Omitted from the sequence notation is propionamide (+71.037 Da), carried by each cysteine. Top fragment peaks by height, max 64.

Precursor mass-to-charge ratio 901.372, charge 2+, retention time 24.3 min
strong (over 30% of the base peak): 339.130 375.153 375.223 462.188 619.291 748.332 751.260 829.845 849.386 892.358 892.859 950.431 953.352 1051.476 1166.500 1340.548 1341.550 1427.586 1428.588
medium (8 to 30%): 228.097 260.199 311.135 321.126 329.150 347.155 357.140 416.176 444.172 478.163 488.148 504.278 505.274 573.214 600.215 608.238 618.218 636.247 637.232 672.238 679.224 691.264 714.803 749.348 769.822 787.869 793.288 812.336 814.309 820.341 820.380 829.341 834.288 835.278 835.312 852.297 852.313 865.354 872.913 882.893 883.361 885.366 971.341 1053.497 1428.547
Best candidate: GSTESCN(+0.98)TTTEDEDLK, probability 99%
Modifications: deamidation on N7 | Monoisotopic mass: 1800.7207 Da | Backbone bonds with an ion: 11 of 15 | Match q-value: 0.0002 | Organism: Homo sapiens
Peaks accounted for:
- y8, 950.431
- y10, 1166.500
- y9, 1051.476
- y5, 619.291
- y6, 748.332
- precursor-NH3^2+, 892.859
- y11 isotope, 1341.550
- y7, 849.386
- precursor-H2O^2+, 892.358
- b7, 751.260
- y11, 1340.548
- b9, 953.352
- y12 isotope, 1428.588
- y12, 1427.586
- y3, 375.223
- b5, 462.188
- b4, 375.153
- y14^2+ isotope, 829.845
- y14^2+, 829.341
- b4-H2O, 357.140
- y2, 260.199
- b8, 852.297
- a4, 347.155
- b5-H2O, 444.172
- b3-H2O, 228.097
- b6-H2O, 618.218
- y14-H2O^2+, 820.341
- b8-H2O, 834.288
- internal SCN(+0.98)T, 478.163
- y13-H2O^2+, 769.822
- b8-NH3, 835.278

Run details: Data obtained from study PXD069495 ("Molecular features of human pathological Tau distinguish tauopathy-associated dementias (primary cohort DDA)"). Sample source (organism): Homo sapiens. Experimental condition: material: cerebral cortex; clinical group: Alzheimer disease; extract: sarkosyl-insoluble fraction. Enzymatic digestion was performed using trypsin. Instrument = timsTOF Pro.